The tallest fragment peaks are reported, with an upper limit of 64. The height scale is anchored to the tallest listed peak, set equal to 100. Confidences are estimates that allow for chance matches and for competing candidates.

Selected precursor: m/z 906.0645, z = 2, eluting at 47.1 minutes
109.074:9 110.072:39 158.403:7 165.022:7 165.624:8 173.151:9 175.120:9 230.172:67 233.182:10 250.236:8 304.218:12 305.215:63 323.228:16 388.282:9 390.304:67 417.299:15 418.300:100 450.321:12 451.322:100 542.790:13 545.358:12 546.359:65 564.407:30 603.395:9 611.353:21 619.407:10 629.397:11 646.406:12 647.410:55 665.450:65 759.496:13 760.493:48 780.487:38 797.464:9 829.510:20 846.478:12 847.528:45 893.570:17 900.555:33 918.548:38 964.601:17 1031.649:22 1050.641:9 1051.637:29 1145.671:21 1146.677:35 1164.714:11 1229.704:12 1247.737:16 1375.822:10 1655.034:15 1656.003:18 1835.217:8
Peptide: [TMTpro]-IQTLSAIDTIK[TMTpro]
Chance of being right: 0.99
Competing matches: none
PTMs: a TMTpro tag on the N-terminus and a TMTpro tag on K11
Molecular formula: C69[13C]14H145N15[15N]4O24
Error: +4.6 ppm
Matched intensity: 70%
Cleavages seen: 10 of 10
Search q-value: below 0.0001
Observed mass: 1810.114 Da
Order not fixed by the main ion series: none
Assignments: 305.215 -> tag ion, 390.304 -> a1, 418.300 -> b1, 451.322 -> y1, 546.359 -> b2, 564.407 -> y2, 619.407 -> a3, 629.397 -> b3-H2O, 647.410 -> b3, 665.450 -> y3, 760.493 -> b4, 780.487 -> y4, 829.510 -> b5-H2O, 847.528 -> b5, 893.570 -> y5, 900.555 -> b6-H2O, 918.548 -> b6, 964.601 -> y6, 1031.649 -> b7, 1051.637 -> y7, 1146.677 -> b8, 1164.714 -> y8, 1229.704 -> b9-H2O, 1247.737 -> b9, 1375.822 -> y10-H2O

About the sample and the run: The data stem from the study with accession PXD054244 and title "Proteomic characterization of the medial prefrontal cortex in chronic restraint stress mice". Biological source: Mus musculus. Experimental condition: material: medial prefrontal cortex. Protease for the digest: trypsin. MS instrument: Orbitrap Fusion Lumos.